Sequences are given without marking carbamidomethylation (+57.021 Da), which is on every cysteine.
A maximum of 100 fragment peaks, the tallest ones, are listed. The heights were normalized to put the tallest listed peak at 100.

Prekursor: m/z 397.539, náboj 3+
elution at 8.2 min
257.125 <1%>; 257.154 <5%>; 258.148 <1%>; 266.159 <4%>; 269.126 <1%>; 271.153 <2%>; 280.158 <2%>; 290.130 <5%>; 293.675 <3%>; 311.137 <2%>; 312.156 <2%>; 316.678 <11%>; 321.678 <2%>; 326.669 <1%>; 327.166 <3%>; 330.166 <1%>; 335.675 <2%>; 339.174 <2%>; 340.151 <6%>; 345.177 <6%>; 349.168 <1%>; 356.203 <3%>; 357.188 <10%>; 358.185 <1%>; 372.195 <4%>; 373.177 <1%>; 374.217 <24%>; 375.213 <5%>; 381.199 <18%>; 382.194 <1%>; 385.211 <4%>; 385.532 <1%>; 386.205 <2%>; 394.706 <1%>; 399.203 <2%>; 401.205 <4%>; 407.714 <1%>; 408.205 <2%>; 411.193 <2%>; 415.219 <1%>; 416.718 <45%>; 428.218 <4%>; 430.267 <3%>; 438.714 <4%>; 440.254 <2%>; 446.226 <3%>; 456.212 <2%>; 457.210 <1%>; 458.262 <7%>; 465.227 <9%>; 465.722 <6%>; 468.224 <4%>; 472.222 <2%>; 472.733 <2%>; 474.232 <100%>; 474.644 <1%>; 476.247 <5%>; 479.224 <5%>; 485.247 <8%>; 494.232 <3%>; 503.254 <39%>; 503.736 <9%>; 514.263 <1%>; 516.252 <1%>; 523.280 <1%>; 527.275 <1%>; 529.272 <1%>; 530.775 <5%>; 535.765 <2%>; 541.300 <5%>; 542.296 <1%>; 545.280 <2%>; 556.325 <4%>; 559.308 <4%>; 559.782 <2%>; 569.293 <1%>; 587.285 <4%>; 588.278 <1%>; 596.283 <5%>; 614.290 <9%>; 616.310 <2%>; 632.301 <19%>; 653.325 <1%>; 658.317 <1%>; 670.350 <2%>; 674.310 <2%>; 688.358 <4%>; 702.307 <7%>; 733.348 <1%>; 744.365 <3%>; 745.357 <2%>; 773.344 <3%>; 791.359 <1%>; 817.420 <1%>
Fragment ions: y4+ 503.254, y3+ 374.217, y5+ 632.301, y3-NH3+ 357.188, y5-H2O+ 614.290, y4-H2O+ 485.247, b4+ 458.262, b3+ 345.177, b5-H2O+ 541.300, b6+ 688.358, b5+ 559.308, b3-H2O+ 327.166, a4+ 430.267, y3-H2O+ 356.203, int DLT-H2O 312.156, b5++ 280.158, b6-H2O++ 335.675, b4-H2O+ 440.254, y9++ 545.280, b5-H2O++ 271.153, y6+ 733.348, int DLT 330.166
Proposed peptides:
- TKDLTEEQAR [99%]
Chemical formula: C48H83N15O20
Monoisotopic mass: 1189.5939 Da
Matched intensity: 31%
Source protein: Small ribosomal subunit protein uS13 (rpsM, Q1D751)
Order not fixed by the main ion series: K2-D3, Q8-R10

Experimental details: Sample origin: Myxococcus xanthus. The sample: material: cells; treatment: biotin 100 µM and cephalexin 35 µg/ml; time: 4 h; medium: 1% CTT liquid medium; extract: streptavidin enrichment of biotinylated proteins, on-bead tryptic digest. Proteins were proteolysed with trypsin. The instrument was Orbitrap Exploris 480, and the fragmentation method was HCD.